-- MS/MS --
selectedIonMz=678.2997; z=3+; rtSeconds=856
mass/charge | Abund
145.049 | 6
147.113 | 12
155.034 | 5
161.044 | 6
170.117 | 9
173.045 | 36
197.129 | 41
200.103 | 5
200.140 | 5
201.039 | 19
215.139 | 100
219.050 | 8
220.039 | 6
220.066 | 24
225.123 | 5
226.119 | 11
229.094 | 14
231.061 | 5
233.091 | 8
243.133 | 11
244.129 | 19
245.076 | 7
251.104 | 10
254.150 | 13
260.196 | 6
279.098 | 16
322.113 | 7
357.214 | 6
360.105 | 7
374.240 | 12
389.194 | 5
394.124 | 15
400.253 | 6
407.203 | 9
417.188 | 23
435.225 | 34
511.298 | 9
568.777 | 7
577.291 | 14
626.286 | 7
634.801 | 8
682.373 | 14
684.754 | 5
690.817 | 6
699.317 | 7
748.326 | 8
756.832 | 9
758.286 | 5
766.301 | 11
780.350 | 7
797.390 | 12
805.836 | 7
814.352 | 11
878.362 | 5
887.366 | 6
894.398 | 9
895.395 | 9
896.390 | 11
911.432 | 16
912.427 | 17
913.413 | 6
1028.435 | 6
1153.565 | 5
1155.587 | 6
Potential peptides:
1. EIYDDEN[Deamidated]NKNDGNHNIK, probability 0.95
Modifications: deamidation on N7 | Molecular formula: C83H125N25O35 | Theoretical neutral mass: 2031.8770 Da | Precursor error: +0.1 ppm | Bonds covered: 13 of 16 | Protein: acetate--CoA ligase (PF3D7_0627800, C6KTB4) | Taxon: Plasmodium falciparum | Neutral mass: 2031.877 Da | Order not shown by the fragments: E1-I2, N8-K9, G12-N13
Peak labels:
mz,ion
147.113,y1
215.139,a2
225.123,b2-H2O
231.061,int. DD
243.133,b2
245.076,int. DE
251.104,int. YD-CO
260.196,y2
279.098,int. YD
357.214,y3-NH3
360.105,int. DDE
374.240,y3
394.124,int. YDD
511.298,y4
568.777,y10-NH3^2
577.291,y10^2
626.286,y11-NH3^2
634.801,y11^2
682.373,y6
690.817,y12-NH3^2
699.317,y12^2
748.326,y13-NH3^2
756.832,y13^2
780.350,y7-NH3
797.390,y7
805.836,y14-NH3^2
814.352,y14^2
878.362,b15-H2O^2
887.366,b15^2
894.398,y8-NH3
895.395,y8-NH3 iso1
911.432,y8
1153.565,y10

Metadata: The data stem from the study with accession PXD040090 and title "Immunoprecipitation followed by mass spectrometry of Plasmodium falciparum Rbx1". The sample under study is from Plasmodium falciparum 3D7. Peptides were generated by digestion with trypsin. Which instrument and fragmentation? Q Exactive HF and HCD.